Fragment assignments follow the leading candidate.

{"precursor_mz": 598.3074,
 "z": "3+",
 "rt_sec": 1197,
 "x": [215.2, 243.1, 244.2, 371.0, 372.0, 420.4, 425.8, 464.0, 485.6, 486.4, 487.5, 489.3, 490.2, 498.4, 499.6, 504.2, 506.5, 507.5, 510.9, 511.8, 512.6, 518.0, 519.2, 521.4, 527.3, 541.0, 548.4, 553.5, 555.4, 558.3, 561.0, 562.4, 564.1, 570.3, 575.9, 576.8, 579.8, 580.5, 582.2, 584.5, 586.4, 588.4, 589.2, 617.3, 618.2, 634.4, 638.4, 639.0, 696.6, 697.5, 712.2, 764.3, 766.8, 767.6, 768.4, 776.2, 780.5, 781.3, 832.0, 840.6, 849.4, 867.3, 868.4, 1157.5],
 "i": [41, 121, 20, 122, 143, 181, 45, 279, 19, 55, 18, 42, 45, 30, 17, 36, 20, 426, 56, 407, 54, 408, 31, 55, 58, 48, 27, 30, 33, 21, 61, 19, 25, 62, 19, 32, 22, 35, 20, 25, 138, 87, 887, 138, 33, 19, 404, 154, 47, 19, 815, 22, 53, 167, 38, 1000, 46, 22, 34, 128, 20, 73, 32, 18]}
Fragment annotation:
* 490.2 = y2 +NK[TMT6plex]
* 372.0 = y4^2 +HD
* 464.0 = y6^2 +SP
* 507.5 = y7^2 +S
* 589.2 = y8^2 +Y
* 638.4 = y9^2 +V
* 712.2 = y10^2 +F
* 776.2 = y11^2 +Q
* 840.6 = y12^2 +E
* 243.1 = b2 +IE
* 371.0 = b3 +Q
* 617.3 = b5 +FV
* 867.3 = b7 +YS
* 420.4 = y5^2 or y9-NH3^3
* 518.0 = b4 or y11^3
* 618.2 = b5 iso1
* 868.4 = b7 iso1
Suggested sequence: IEQFVYSSPHDNK[TMT6plex], 99%
Mods: a TMT 6/10/11-plex tag on K13
Elemental formula: C78[13C]4H122N19[15N]O25
Precursor error: +0.5 ppm
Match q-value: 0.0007
Precursor neutral mass: 1791.900 Da

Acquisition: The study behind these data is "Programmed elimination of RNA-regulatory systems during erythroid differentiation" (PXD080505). Species in the dataset: Homo sapiens and Mus musculus. The sample: material: sorted blood reticulocytes; method: TMT multiplexed, SPS-MS3 with FAIMS; fraction: BPRP fraction 10. Digested with trypsin. The data were collected using CID fragmentation. Low-resolution MS/MS; allow 0.5 m/z on fragment masses.